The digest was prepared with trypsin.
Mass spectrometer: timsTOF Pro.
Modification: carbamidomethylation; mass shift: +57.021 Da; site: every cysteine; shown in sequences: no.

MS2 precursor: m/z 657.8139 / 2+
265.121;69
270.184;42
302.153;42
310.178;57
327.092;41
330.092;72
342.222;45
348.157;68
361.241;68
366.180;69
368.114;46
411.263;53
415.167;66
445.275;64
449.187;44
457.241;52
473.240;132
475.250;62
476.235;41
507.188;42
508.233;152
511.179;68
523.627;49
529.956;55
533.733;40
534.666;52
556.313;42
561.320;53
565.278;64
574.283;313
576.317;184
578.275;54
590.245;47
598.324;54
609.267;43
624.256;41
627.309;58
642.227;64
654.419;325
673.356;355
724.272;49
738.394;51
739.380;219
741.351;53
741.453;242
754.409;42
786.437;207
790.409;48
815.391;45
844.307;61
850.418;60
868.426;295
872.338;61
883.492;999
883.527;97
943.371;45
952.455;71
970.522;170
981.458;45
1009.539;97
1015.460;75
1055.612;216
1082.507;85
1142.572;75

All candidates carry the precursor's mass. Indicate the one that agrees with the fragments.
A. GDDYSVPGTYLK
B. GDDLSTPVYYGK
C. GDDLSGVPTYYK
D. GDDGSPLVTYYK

Final answer: D, GDDGSPLVTYYK. The b and y ion matches total 1 for A, 1 for B, 5 for C and 9 for D.

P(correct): 0.99
Marked peaks: y2 = 310.178 | b4-H2O = 327.092 | internal PLVT = 411.263 | y3 = 473.240 | b6-H2O = 511.179 | y4 = 574.283 | b7-H2O = 624.256 | y5 = 673.356 | b8 = 741.351 | y6 = 786.437 | y7 = 883.492 | y8 = 970.522 | y9-H2O = 1009.539 | y10 = 1142.572
Probable second peptide in the scan: VAMM[+15.9949]EYMAQVK (2+, m/z 658.81): b3 = 302.153 | y4 = 445.275 | b4 = 449.187 | y5 = 576.317 | y6 = 739.380 | y7 = 868.426 | b7 = 872.338 | b8 = 943.371 | y8 = 1015.460